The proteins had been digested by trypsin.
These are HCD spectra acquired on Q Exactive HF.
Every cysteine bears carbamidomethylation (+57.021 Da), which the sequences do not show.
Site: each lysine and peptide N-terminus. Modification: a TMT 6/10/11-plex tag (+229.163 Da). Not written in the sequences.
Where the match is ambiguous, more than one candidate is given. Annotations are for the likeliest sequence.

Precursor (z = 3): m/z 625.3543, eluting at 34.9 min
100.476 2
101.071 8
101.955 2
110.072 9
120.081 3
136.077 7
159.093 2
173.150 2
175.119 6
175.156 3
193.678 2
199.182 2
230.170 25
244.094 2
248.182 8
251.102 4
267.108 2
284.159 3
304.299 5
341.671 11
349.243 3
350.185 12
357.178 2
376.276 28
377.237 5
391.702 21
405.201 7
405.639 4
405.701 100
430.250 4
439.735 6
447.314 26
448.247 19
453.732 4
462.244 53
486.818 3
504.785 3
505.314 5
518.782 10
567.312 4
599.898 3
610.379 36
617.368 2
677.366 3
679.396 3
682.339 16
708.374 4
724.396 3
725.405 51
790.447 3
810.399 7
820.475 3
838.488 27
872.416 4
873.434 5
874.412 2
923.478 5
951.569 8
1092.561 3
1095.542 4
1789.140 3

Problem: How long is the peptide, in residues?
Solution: Residues: 12.

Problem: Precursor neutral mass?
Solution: In daltons, 1873.041, from (m/z − 1.00728) × 3.

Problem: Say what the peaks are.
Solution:
* 376.276 = y1
* 447.314 = y2
* 610.379 = y3
* 725.405 = y4
* 838.488 = y5
* 951.569 = y6
* 430.250 = b2
* 567.312 = b3
* 284.159 = b3 2+
* 682.339 = b4
* 341.671 = b4 2+
* 810.399 = b5
* 405.701 = b5 2+
* 923.478 = b6
* 462.244 = b6 2+
* 518.782 = b7 2+
* 708.374 = y4-NH3
* 453.732 = b6-NH3 2+
* 244.094 = internal-DQ
* 267.108 = internal-EH
* 357.178 = internal-DQL
* 101.071 = Q immonium
* 110.072 = H immonium
* 136.077 = Y immonium
* 230.170 = tag ion

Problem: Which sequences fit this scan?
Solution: AEHDQLLLN(+0.98)YAK
Est. probability: 0.99